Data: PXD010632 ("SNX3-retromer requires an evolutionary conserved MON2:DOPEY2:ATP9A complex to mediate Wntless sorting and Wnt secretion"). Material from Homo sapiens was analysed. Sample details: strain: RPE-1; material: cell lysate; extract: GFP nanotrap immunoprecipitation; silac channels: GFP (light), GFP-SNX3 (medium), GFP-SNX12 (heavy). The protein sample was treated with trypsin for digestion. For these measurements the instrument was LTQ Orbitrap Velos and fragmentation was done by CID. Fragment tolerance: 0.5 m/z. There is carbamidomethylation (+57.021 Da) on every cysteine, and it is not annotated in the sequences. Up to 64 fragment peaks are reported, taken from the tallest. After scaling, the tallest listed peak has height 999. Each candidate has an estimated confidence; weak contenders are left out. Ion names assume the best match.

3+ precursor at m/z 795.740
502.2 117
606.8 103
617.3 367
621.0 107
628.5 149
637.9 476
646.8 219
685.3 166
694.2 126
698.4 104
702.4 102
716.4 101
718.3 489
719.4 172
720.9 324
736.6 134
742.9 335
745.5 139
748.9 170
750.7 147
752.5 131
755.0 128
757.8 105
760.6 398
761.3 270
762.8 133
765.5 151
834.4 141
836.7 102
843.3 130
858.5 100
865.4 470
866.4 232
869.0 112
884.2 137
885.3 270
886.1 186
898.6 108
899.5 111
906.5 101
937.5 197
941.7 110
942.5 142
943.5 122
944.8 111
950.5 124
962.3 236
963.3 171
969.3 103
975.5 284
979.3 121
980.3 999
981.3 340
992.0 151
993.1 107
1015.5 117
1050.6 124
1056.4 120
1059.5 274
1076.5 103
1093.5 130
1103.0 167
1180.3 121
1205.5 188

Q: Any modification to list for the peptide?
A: Yes, the peptide is modified: a heavy SILAC label on R8 and a heavy SILAC label on R21.

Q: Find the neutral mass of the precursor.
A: 2384.198 Da = 3 × (m/z − 1.00728).

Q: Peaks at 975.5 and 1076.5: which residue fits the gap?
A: The interval measures 101.0 and matches threonine (T), residue mass 101.0.

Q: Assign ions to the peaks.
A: y4 = 502.2, y5 = 617.3, b12-H2O²⁺ = 637.9, y6 = 718.3, y6 iso1 = 719.4, b14²⁺ = 760.6, y14²⁺ = 843.3, y7 = 865.4, y7 iso1 = 866.4, b17²⁺ = 942.5, y16²⁺ = 950.5, b9 = 975.5, y8 = 980.3, y8 iso1 = 981.3, b19²⁺ or b10-NH3 = 1059.5, b10 = 1076.5, y9 = 1093.5, b20²⁺ = 1103.0

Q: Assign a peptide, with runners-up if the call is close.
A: AALETVDR[Label:13C(6)]LTESLDFTDYASR[Label:13C(6)]
Confidence: near certain
Alternative assignments: none found

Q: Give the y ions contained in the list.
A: y4, y5, y6, y7, y8, y9, y14 and y16.